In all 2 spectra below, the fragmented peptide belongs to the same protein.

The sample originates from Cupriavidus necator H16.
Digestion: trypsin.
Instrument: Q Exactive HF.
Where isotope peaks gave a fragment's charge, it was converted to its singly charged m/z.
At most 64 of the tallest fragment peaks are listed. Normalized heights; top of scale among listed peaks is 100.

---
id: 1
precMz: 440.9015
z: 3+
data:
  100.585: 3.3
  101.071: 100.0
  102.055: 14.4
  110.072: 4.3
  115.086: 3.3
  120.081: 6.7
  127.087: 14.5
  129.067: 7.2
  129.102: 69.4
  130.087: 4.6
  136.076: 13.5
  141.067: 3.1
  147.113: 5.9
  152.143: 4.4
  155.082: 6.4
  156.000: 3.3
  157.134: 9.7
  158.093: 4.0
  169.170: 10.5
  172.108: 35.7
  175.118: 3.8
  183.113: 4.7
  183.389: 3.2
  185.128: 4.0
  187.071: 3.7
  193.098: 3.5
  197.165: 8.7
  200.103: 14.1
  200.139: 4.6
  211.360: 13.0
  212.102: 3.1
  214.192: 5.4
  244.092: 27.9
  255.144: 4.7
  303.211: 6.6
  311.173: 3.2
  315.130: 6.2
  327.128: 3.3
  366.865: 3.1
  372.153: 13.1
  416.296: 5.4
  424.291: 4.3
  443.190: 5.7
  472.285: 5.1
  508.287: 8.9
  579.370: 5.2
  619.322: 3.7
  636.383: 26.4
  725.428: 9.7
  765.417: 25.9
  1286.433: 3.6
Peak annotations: y1 +K at 147.11, y2 +R at 303.21, y3 +I at 416.30, y4 +Y at 579.37, y5 +G at 636.38, y6 +E at 765.42, b1 +[+57.0215]-A at 129.07, b2 +A at 200.10, b4 +GD at 372.15, b5 +A at 443.19, y1-H2O at 129.10, y1-NH3 at 130.09, y3-NH3++ at 200.14, a1 at 101.07, a2 at 172.11, internal AI-CO at 157.13, internal AI at 185.13, internal DA at 187.07, internal AGD at 244.09, internal AGDA at 315.13, immonium E at 102.06, immonium Y at 136.08
Best hit: [+57.0215]-AAGDAIEGYIRK
Probability: 85%
Next best: something else 15%

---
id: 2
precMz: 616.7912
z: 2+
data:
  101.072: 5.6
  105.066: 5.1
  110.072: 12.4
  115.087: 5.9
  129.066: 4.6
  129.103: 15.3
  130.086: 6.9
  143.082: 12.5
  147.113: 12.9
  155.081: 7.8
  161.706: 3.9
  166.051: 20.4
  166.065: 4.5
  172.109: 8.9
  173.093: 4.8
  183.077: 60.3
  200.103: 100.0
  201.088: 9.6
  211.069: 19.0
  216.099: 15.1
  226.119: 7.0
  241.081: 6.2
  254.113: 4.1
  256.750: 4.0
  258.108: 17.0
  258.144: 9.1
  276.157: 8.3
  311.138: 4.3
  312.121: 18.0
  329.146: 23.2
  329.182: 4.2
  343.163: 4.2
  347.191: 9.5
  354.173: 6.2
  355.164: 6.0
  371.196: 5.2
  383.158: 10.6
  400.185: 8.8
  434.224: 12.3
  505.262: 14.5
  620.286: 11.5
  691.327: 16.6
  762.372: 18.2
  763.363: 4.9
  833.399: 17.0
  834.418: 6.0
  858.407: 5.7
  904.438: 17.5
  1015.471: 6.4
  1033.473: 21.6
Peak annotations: y1 +K at 147.11, y2 +E at 276.16, y3 +A at 347.19, y4 +S at 434.22, y5 +A at 505.26, y6 +D at 620.29, y7 +A at 691.33, y8 +A at 762.37, y9 +A at 833.40, y10 +A at 904.44, y11 +E at 1033.47, b2 +AQ at 200.10, b3 +E at 329.15, b4 +A at 400.19, y1-H2O at 129.10, y1-NH3 at 130.09, y2-H2O at 258.14, y3-H2O at 329.18, y11-H2O at 1015.47, b2-NH3 at 183.08, b3-H2O at 311.14, b3-NH3 at 312.12, b4-NH3 at 383.16, a2 at 172.11, internal AA-CO at 115.09, internal AA at 143.08, internal EA-CO at 173.09, internal EA at 201.09, internal QE at 258.11, internal EAAA at 343.16, immonium Q at 101.07
Best hit: AQEAAAADASAEK
Probability: 99%
Next best: none in contention

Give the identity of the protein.
Potassium binding protein Kbp (lysM, Q0KCT9).

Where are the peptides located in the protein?
AQEAAAADASAEK (23-35), AAGDAIEGYIRK (42-53).

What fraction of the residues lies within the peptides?
15% coverage, from 25 of 167 residues.